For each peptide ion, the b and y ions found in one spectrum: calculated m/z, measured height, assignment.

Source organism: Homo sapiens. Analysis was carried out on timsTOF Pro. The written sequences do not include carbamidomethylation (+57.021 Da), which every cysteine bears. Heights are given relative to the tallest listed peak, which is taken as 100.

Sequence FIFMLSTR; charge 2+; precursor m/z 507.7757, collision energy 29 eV
(261.16,37.23) "b2"
(276.17,30.15) "y2"
(363.20,25.17) "y3"
(408.23,25.54) "b3"
(476.28,88.67) "y4"
(607.32,63.48) "y5"
(739.38,8.51) "b6"
(754.39,100.00) "y6"
(867.48,35.11) "y7"

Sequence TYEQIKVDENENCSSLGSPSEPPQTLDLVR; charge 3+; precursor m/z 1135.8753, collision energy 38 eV
(502.30,44.75) "y4"
(519.80,77.64) "y9^2"
(615.38,55.22) "y5"
(676.36,23.78) "y12^2"
(716.43,36.35) "y6"
(719.88,53.86) "y13^2"
(732.34,57.32) "b12^2"
(855.87,56.64) "b14^2"
(941.54,88.13) "y8"
(955.93,70.61) "b16^2"
(971.98,40.55) "y18^2"
(1038.59,100.00) "y9"
(1184.52,31.47) "b21^2"
(1254.67,27.98) "y11"
(1351.72,34.28) "y12"

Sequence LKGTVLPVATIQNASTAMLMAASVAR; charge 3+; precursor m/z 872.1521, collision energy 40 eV
(400.26,53.03) "b4"
(432.26,50.34) "y4"
(499.32,20.13) "b5"
(503.29,100.00) "y5"
(574.33,21.47) "y6"
(612.41,16.77) "b6"
(705.37,47.66) "y7"
(747.44,31.54) "b15^2"
(761.38,62.40) "y15^2"
(808.53,13.43) "b8"
(818.46,47.66) "y8"
(899.00,51.03) "b18^2"
(949.50,36.91) "y9"
(955.54,76.51) "b19^2"
(980.61,31.54) "b10"
(1020.53,41.60) "y10"
(1393.69,47.66) "y14"

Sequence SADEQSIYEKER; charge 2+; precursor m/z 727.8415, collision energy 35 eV
(274.10,100.00) "b3"
(304.16,55.57) "y2"
(403.15,64.65) "b4"
(432.26,28.27) "y3"
(561.30,72.71) "y4"
(724.36,88.87) "y5"
(837.45,24.24) "y6"
(924.48,85.84) "y7"
(1052.54,66.65) "y8"
(1296.61,23.23) "y10"